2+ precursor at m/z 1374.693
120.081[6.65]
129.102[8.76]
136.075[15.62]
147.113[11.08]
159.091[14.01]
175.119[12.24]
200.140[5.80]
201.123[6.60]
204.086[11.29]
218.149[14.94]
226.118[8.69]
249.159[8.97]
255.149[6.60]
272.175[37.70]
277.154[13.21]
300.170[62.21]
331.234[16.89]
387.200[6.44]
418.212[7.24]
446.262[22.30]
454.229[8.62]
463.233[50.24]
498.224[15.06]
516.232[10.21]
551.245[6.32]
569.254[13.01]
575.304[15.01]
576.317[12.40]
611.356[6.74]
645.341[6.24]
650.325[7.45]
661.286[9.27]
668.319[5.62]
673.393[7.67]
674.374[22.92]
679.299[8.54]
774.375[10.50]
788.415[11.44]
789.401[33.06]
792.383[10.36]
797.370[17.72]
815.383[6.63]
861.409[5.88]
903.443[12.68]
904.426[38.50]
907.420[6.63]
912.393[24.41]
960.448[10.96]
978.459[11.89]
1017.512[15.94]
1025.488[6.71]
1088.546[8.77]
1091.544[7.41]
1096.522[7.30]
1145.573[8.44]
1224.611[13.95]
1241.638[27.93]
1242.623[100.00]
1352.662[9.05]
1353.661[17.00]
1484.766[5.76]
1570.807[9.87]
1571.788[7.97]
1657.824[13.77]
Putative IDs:
* WLYLSEN[Deamidated]ALSSLQPGALDDVEN[Deamidated]LAK (98%)
Mods: deamidation on N7 and deamidation on N22
Elemental formula: C123H190N28O43
Calculated monoisotopic mass: 2747.3542 Da
Share of listed intensity explained: 73%
Taxon: Homo sapiens
Neutral mass: 2747.371 Da
Residues the ladder does not order: W1-L2, S5-E6, S11-Q13
Identified fragments: 147.113 y1 | 218.149 y2 | 331.234 y3 | 446.262 y4 | 575.304 y5 | 674.374 y6 | 789.401 y7 | 904.426 y8 | 1017.512 y9 | 1088.546 y10 | 1145.573 y11 | 1242.623 y12 | 1570.807 y15 | 1657.824 y16 | 300.170 b2 | 463.233 b3 | 576.317 b4 | 792.383 b6 | 907.420 b7 | 978.459 b8 | 1091.544 b9 | 129.102 y1-H2O | 200.140 y2-H2O | 201.123 y2-NH3 | 1224.611 y12-H2O | 1352.662 y13-H2O | 1353.661 y13-NH3 | 645.341 b5-H2O | 774.375 b6-H2O | 960.448 b8-H2O | 272.175 a2 | 226.118 internal-QP | 249.159 internal-LY-CO | 277.154 internal-LY | 454.229 internal-PGALD | 569.254 internal-PGALDD | 136.075 imm. Y | 159.091 imm. W

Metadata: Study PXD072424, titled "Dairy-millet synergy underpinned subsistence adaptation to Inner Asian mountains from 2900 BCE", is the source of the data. The sample analysed here came from Homo sapiens. Sample conditions: material: dental calculus; extract: EDTA demineralization, FASP tryptic digest. Enzyme used for proteolysis: trypsin. Spectra from Q Exactive HF.